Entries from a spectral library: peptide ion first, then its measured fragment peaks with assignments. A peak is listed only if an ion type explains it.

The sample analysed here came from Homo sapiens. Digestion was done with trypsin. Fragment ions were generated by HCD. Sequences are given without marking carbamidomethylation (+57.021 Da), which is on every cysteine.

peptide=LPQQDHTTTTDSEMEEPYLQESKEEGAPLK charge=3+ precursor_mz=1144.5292
{147.113, 32} [y1+]  {183.150, 33} [a2+]  {211.145, 29} [b2+]  {233.129, 24} [internal PY-CO]  {259.092, 10} [internal EE]
{261.091, 17} [internal EM]  {261.124, 39} [internal PY]  {357.249, 100} [y3+]  {374.208, 15} [internal PYL]  {469.204, 16} [internal PQQD]
{485.308, 23} [y5+]  {502.266, 20} [internal PYLQ]  {544.284, 10} [y10++]  {582.287, 14} [b5+]  {599.309, 9} [y11-H2O++]
{614.349, 23} [y6+]  {619.786, 15} [b11++]  {654.297, 19} [b12-H2O++]  {664.854, 16} [y12++]  {718.818, 41} [b13-H2O++]
{719.310, 31} [b13-NH3++]  {727.827, 46} [b13++]  {743.393, 19} [y7+]  {746.388, 10} [y13++]  {794.914, 81} [y14++]
{820.385, 13} [b7+]  {871.486, 18} [y8+]  {958.525, 44} [y9+]  {1087.565, 42} [y10+]  {1138.847, 12} [prec-NH3+++]
{1198.585, 13} [y11-NH3+]  {1215.630, 45} [y11+]  {1238.548, 23} [b11+]  {1328.709, 36} [y12+]  {1454.641, 43} [b13+]
{1588.823, 73} [y14+]
Match confidence: near certain, 99%

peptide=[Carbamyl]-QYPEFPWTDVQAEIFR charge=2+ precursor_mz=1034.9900
{120.080, 24} [immonium F]  {136.076, 9} [immonium Y]  {172.071, 29} [b1+]  {175.119, 17} [y1+]  {199.107, 4} [internal PE-CO]
{227.102, 36} [internal PE]  {228.134, 9} [internal VQ]  {277.116, 3} [internal EF]  {299.170, 4} [internal VQA]  {318.109, 8} [b2-NH3+]
{322.184, 3} [y2+]  {335.135, 16} [b2+]  {374.170, 28} [internal PEF]  {390.165, 10} [internal YPE]  {435.268, 10} [y3+]
{537.232, 4} [internal YPEF]  {544.206, 4} [b4-NH3+]  {681.343, 14} [y11++]  {754.879, 13} [y12++]  {763.397, 9} [y6+]
{862.485, 15} [y7+]  {977.493, 14} [y8+]  {1078.539, 15} [y9+]  {1264.630, 10} [y10+]  {1361.679, 100} [y11+]
{1508.757, 11} [y12+]  {1734.850, 16} [y14+]
Match confidence: near certain, 99%

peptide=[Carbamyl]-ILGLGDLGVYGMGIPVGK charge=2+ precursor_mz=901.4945
{129.102, 10} [a1+]  {136.075, 3} [immonium Y]  {147.112, 4} [y1+]  {157.097, 10} [b1+]  {169.133, 6} [internal PV-CO]
{171.112, 3} [internal LG]  {186.123, 3} [y2-H2O+]  {197.128, 4} [internal PV]  {204.134, 25} [y2+]  {254.149, 4} [internal PVG]
{270.180, 17} [b2+]  {284.196, 5} [internal LGL]  {303.202, 4} [y3+]  {327.201, 42} [b3+]  {343.160, 9} [internal GLGD]
{382.243, 6} [y4-H2O+]  {400.254, 100} [y4+]  {440.284, 9} [b4+]  {513.338, 3} [y5+]  {570.361, 6} [y6+]
{612.335, 8} [b6+]  {697.422, 3} [a7+]  {725.418, 7} [b7+]  {758.420, 11} [y8+]  {782.440, 7} [b8+]
{921.482, 14} [y9+]  {1020.555, 3} [y10+]  {1077.571, 14} [y11+]  {1190.656, 4} [y12+]  {1362.707, 8} [y14+]
Match confidence: near certain, 99%